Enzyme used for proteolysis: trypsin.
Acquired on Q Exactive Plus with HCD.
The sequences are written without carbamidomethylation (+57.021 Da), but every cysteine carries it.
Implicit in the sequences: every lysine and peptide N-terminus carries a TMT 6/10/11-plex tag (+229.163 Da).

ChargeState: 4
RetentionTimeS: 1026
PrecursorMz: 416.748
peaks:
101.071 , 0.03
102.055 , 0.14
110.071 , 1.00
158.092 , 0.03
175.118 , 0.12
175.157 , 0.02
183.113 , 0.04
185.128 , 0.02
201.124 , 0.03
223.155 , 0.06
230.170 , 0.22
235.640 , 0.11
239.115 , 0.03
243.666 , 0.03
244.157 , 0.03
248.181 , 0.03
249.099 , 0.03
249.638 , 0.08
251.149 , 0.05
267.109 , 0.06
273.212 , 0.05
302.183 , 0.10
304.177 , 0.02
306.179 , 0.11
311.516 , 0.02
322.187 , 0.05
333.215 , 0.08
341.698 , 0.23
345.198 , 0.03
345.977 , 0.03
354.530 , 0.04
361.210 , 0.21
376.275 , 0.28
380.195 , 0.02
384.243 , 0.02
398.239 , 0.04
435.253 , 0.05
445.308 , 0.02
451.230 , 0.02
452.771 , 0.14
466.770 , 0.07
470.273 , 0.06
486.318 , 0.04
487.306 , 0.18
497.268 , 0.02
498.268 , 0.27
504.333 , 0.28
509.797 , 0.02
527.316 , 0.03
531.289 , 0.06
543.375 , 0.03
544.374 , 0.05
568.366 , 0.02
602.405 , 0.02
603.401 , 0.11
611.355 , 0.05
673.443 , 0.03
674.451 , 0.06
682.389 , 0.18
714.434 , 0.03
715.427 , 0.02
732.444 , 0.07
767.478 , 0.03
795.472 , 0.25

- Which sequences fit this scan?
    MHLALHEVQK [99%]

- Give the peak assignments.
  {"immonium Q": 101.071, "immonium E": 102.055, "immonium H": 110.071, "internal-LA": 185.128, "internal-HL-28": 223.155, "cleaved tag": 230.170, "internal-HE-28": 239.115, "y2-17(2+)": 244.157, "internal-HE-18": 249.099, "b2(2+)": 249.638, "internal-HL": 251.149, "internal-HE": 267.109, "b3(2+)": 306.179, "b6(3+)": 311.516, "internal-HLA": 322.187, "a1": 333.215, "b4(2+)": 341.698, "b7(3+)": 354.530, "b1": 361.210, "y1": 376.275, "internal-LHE": 380.195, "b5(2+)": 398.239, "y5(2+)": 435.253, "internal-ALHE": 451.230, "b6(2+)": 466.770, "a2": 470.273, "y2-17": 487.306, "b2": 498.268, "y2": 504.333, "y7(2+)": 527.316, "b7(2+)": 531.289, "y3": 603.401, "b3": 611.355, "b4": 682.389, "y4-18": 714.434, "y4": 732.444, "a5": 767.478, "b5": 795.472}

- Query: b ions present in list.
  b1, b2, b3, b4, b5, b6 and b7.

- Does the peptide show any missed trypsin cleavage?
  None present.

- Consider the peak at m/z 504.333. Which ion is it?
  The peak at m/z 504.333 belongs to y2, i.e. the last 2 residues (QK), charge 1+.

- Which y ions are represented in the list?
  y1, y2, y3, y4, y5 and y7.